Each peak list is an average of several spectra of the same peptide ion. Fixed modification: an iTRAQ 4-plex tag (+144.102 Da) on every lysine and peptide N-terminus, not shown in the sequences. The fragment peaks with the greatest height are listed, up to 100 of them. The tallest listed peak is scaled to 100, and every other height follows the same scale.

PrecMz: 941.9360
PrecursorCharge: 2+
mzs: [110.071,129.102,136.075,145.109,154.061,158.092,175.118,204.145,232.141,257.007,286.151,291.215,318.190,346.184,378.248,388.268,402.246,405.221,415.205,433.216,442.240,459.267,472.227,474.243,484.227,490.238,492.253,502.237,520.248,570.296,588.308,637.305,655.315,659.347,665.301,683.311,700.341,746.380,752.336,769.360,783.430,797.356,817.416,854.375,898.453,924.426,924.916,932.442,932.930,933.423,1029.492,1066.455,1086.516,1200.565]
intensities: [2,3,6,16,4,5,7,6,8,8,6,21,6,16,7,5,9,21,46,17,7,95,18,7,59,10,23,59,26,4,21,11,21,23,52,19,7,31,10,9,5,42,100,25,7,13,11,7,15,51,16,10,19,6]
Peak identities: 175.118 is y1+; 402.246 is y3+; 459.267 is y4+; 588.308 is y5+; 659.347 is y6+; 746.380 is y7+; 817.416 is y8+; 932.442 is y9+; 1029.492 is y10+; 1086.516 is y11+; 1200.565 is y12+; 232.141 is b1+; 346.184 is b2+; 433.216 is b3+; 520.248 is b4+; 683.311 is b5+; 797.356 is b6+; 854.375 is b7+; 1066.455 is b9+; 158.092 is y1-NH3+; 286.151 is y2-NH3+; 442.240 is y4-NH3+; 570.296 is y5-H2O+; 415.205 is b3-H2O+; 502.237 is b4-H2O+; 665.301 is b5-H2O+; 204.145 is a1+; 318.190 is a2+; 405.221 is a3+; 492.253 is a4+; 655.315 is a5+; 769.360 is a6+; 932.930 is precursor-H2O++; 933.423 is precursor-NH3++; 136.075 is immonium Y; 145.109 is whole tag
Best match: SNSSYNGPDASAEGVQR
Assignment confidence: 0.99
Mods: only the fixed ones | Chemical formula: C73[13C]3H119N24[15N]O31 | Intensity explained: 80%

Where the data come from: Sample: Plasmodium falciparum. Precursors were fragmented using HCD.